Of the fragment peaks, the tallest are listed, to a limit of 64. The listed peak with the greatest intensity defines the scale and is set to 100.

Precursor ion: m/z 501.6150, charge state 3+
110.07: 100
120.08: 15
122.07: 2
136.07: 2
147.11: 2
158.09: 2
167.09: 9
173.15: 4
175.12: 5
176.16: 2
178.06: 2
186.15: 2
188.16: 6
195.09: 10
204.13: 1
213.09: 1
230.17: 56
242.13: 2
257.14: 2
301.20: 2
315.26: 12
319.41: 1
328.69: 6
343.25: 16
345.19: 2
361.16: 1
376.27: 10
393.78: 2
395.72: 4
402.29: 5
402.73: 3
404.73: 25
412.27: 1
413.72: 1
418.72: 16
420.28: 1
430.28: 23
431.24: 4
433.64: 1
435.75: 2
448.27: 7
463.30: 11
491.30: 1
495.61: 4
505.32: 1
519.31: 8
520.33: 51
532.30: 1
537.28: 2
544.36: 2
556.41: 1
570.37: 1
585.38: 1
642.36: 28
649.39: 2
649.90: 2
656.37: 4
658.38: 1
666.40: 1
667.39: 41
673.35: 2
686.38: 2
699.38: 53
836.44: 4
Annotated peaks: y1 = 376.27; y2 = 463.30; y3 = 520.33; y4 = 667.39; y5^2+ = 402.73; y6^2+ = 431.24; y8^2+ = 537.28; b1 = 343.25; b2 = 430.28; b4 = 642.36; b5 = 699.38; b6 = 836.44; b6^2+ = 418.72; y4-18 = 649.39; b2-18 = 412.27; a1 = 315.26; a2 = 402.29; precursor-18^3+ = 495.61; int. GH-28 = 167.09; int. GH = 195.09; int. PD = 213.09; Imm-H = 110.07; Imm-F = 120.08; whole tag = 230.17
Peptide call: (+229.16)-LSPDGHFGSK(+229.16) (confidence 0.99)
Modified residues: a TMT 6/10/11-plex tag on the N-terminus and a TMT 6/10/11-plex tag on K10 | Mass error: -4.2 ppm | Matched intensity: 80% | Precursor neutral mass: 1501.823 Da

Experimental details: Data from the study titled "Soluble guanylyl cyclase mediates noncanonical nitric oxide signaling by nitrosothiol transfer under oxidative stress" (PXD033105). Species in the dataset: Mus musculus and Rattus norvegicus. Protein digestion was performed with trypsin. Spectrometer: Q Exactive HF.